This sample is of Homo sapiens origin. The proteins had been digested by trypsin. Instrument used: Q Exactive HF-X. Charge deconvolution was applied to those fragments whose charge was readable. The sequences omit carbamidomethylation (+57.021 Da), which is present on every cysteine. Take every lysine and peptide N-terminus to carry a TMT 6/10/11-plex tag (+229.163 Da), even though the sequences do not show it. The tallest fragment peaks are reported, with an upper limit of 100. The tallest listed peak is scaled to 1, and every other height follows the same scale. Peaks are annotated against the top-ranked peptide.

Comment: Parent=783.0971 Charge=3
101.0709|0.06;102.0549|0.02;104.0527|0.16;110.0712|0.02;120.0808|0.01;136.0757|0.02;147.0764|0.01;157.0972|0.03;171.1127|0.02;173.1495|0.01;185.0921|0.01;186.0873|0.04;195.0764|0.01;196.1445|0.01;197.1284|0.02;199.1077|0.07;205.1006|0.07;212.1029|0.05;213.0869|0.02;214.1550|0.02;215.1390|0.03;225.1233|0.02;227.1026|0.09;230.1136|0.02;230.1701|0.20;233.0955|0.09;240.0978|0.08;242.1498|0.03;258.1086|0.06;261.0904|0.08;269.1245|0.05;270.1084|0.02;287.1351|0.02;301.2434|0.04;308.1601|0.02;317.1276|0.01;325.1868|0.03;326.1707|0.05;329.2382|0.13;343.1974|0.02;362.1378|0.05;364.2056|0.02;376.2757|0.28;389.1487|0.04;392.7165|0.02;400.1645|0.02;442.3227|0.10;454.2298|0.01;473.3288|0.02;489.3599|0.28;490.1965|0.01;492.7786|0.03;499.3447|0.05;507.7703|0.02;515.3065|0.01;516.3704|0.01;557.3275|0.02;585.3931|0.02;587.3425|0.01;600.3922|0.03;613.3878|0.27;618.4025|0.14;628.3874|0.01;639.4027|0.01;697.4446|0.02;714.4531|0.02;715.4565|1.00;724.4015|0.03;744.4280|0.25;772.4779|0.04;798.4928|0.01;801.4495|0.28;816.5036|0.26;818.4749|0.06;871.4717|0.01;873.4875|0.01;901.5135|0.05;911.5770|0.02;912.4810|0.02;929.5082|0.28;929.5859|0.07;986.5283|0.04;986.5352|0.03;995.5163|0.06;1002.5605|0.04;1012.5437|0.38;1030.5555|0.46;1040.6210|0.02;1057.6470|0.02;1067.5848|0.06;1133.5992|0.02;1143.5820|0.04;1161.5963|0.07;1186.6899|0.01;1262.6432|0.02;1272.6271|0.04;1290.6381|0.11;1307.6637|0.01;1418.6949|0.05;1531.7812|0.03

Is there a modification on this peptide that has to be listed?
No modifications to list.

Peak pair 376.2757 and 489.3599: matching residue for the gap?
That is a gap of 113.0842, so it matches leucine or isoleucine (L/I) (residue mass 113.0841).

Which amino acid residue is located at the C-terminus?
K, that is, lysine.

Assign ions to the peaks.
y1 +K at 376.2757, y2 +L at 489.3599, y3 +E at 618.4025, y4 +P at 715.4565, y5 +T at 816.5036, y6 +L at 929.5859, y7 +Q at 1057.6470, y8 +E at 1186.6899, b1 +V at 329.2382, b2 +I at 442.3227, b3 +G at 499.3447, b4 +N at 613.3878, b5 +M at 744.4280, b6 +G at 801.4495, b7 +Q at 929.5082, b8 +T at 1030.5555, b9 +M at 1161.5963, b10 +E at 1290.6381, b11 +Q at 1418.6949, b12 +L at 1531.7812, y3-H2O at 600.3922, y4-H2O at 697.4446, y5-H2O at 798.4928, y6-H2O at 911.5770, y7-NH3 at 1040.6210, b7-NH3 at 912.4810, b8-H2O at 1012.5437, b9-H2O at 1143.5820, b10-H2O at 1272.6271, a1 at 301.2434, a4 at 585.3931, a7 at 901.5135, a8 at 1002.5605, a9 at 1133.5992, a10 at 1262.6432, IG internal at 171.1127, GQ internal at 186.0873, LT-H2O internal at 197.1284, TP internal at 199.1077, TM-CO internal at 205.1006, QT-H2O internal at 212.1029, QL-CO internal at 214.1550, LT internal at 215.1390, PE internal at 227.1026, QT internal at 230.1136, TM internal at 233.0955, EQ-H2O internal at 240.0978, QL internal at 242.1498, EQ internal at 258.1086, ME internal at 261.0904, GQT-H2O internal at 269.1245, GQT internal at 287.1351, MGQ internal at 317.1276, QLT-H2O internal at 325.1868, QLT internal at 343.1974, TME internal at 362.1378, MEQ internal at 389.1487, QTME internal at 490.1965, imm(Q) at 101.0709, imm(E) at 102.0549, imm(M) at 104.0527, intact tag at 230.1701

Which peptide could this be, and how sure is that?
VIGNMGQTMEQLTPELK, probability 99%

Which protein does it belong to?
Apolipoprotein B-100 (APOB, P04114), residues 491 to 507.